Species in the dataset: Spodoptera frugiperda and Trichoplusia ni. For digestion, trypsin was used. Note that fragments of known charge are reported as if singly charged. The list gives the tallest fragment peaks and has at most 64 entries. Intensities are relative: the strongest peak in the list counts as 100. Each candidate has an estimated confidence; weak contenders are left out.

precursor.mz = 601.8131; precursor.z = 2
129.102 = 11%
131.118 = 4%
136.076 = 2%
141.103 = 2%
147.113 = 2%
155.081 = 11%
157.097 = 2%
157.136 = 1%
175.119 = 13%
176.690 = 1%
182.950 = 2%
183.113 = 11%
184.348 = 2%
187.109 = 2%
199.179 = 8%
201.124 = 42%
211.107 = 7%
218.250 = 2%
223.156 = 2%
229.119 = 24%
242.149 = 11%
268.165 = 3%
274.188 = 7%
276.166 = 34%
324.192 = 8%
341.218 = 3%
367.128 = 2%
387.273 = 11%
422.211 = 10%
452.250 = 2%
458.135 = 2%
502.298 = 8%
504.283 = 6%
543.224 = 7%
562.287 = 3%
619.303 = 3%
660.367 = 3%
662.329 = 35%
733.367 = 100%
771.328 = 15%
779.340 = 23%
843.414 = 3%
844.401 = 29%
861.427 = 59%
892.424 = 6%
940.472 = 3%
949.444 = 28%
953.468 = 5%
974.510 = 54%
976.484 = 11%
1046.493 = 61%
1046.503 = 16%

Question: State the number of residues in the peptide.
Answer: Number of residues: 10.

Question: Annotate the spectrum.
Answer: 175.119 -> y1, 274.188 -> y2, 387.273 -> y3, 502.298 -> y4, 662.329 -> y5, 733.367 -> y6, 861.427 -> y7, 974.510 -> y8, 229.119 -> b2, 843.414 -> y7-H2O, 844.401 -> y7-NH3, 422.211 -> y7-H2O^2+, 211.107 -> b2-H2O, 324.192 -> b3-H2O, 452.250 -> b4-H2O, 201.124 -> a2, 242.149 -> int(LQ), 341.218 -> int(VLQ)

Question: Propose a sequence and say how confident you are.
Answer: EVLQAC[Carbamidomethyl]DIVR, 99%

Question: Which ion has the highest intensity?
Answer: m/z 733.367 is due to y6, that is, the last 6 residues (ACDIVR), charge 1+.

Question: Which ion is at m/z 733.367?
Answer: Identity of m/z 733.367: y6 - the last 6 residues (ACDIVR), charge 1+.